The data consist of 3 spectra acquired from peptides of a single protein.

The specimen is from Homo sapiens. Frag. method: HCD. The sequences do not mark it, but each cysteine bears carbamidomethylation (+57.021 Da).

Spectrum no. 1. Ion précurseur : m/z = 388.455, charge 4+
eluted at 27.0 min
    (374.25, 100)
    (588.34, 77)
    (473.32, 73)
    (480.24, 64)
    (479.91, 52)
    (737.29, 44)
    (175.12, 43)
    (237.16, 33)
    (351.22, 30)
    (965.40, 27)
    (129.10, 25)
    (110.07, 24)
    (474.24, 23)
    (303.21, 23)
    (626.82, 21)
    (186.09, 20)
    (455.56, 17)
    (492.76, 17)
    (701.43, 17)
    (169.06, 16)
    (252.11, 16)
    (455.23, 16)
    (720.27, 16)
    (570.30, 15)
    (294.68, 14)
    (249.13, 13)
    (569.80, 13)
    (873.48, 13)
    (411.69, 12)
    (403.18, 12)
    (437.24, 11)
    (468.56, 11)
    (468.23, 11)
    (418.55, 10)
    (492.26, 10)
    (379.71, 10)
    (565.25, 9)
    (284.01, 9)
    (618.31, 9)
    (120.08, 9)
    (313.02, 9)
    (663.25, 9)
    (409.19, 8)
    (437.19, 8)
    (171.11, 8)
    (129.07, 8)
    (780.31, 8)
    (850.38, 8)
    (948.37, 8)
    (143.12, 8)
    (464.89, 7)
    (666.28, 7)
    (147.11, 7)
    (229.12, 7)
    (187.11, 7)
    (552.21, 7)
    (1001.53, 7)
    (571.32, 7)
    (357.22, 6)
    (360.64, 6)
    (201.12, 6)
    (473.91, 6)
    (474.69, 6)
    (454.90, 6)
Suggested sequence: IGQNHQGDLDVAKR
Confidence: 99%
Identified fragments:
110.07: immonium H
143.12: a2
171.11: b2
175.12: y1
186.09: int. GQ
201.12: int. DL-CO
229.12: int. DL
237.16: y4^2
252.11: int. NH
294.68: y5^2
303.21: y2
351.22: y6^2
357.22: y3-NH3
374.25: y3
437.19: int. GQNH
437.24: y8^2
473.32: y4
479.91: y13^3
480.24: y13^3 isotope
492.26: y9-H2O^2
492.76: y9-NH3^2
569.80: y10^2
570.30: y10^2 isotope
571.32: y5-NH3
588.34: y5
618.31: y11-NH3^2
626.82: y11^2
701.43: y6
850.38: b8
873.48: y8
1001.53: y9

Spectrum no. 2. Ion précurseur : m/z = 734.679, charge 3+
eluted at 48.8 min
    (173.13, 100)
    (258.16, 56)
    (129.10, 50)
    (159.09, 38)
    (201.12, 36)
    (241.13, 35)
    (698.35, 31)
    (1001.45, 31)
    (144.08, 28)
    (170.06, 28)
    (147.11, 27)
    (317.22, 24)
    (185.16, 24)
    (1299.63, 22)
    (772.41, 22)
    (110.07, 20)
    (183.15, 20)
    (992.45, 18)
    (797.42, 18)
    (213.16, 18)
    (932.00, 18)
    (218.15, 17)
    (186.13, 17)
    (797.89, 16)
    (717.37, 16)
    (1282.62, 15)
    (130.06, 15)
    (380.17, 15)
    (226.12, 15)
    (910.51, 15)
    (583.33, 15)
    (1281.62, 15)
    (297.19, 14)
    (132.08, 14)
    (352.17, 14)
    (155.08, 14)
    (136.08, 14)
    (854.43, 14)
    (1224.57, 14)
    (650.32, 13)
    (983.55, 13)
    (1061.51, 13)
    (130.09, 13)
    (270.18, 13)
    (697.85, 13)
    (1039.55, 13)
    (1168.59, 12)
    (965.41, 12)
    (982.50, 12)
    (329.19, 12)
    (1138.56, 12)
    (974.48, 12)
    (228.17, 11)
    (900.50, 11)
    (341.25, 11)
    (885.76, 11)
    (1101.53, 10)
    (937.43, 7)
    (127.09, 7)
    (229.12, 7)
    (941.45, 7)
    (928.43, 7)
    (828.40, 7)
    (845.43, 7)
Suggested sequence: TVEEDDTIMEELVDNHGKK
Confidence: 99%
Identified fragments:
110.07: immonium H
129.10: y1-H2O
130.09: y1-NH3
147.11: y1
173.13: a2
201.12: b2
583.33: y5
650.32: y11^2
697.85: y12-H2O^2
698.35: y6
797.42: y7
910.51: y8
928.43: y16-NH3^2
992.45: y17-H2O^2
1001.45: y17^2
1039.55: y9
1168.59: y10
1281.62: y11-H2O
1282.62: y11-NH3
1299.63: y11

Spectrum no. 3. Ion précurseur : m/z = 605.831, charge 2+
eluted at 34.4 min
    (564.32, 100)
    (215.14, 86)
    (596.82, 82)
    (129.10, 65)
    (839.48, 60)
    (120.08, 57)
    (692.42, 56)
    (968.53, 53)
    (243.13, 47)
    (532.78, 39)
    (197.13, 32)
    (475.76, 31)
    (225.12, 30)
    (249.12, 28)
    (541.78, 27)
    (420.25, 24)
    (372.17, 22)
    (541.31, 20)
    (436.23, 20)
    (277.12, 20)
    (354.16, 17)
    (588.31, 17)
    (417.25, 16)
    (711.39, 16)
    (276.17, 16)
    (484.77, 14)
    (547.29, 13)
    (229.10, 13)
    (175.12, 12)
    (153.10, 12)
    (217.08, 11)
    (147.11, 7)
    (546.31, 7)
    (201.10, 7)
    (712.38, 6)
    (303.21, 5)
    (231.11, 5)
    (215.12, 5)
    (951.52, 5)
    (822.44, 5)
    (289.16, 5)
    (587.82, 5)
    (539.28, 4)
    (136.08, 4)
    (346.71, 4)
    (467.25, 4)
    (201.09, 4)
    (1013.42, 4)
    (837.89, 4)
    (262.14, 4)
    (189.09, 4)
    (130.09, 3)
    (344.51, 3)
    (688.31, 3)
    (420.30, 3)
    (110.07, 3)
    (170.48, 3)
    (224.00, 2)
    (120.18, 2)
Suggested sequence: ELEFKFNRK
Confidence: 99%
Identified fragments:
120.08: immonium F
129.10: y1-H2O
130.09: y1-NH3
147.11: y1
215.14: a2
225.12: b2-H2O
243.13: b2
249.12: int. EF-CO
276.17: int. FK
277.12: int. EF
303.21: y2
346.71: y5^2
354.16: b3-H2O
372.17: b3
417.25: y3
420.25: y6^2
475.76: y7-H2O^2
484.77: y7^2
532.78: b8^2
541.31: y8^2
546.31: y4-H2O
547.29: y4-NH3
564.32: y4
596.82: precursor-H2O^2
692.42: y5
839.48: y6
968.53: y7

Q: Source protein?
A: N-acetylneuraminate-9-phosphate synthase (NANS, Q9NR45).

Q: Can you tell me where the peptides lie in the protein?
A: IGQNHQGDLDVAKR (25-38), ELEFKFNRK (57-65), TVEEDDTIMEELVDNHGKK (338-356).

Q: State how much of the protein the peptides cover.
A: 12% of the protein: 42 of 359 residues.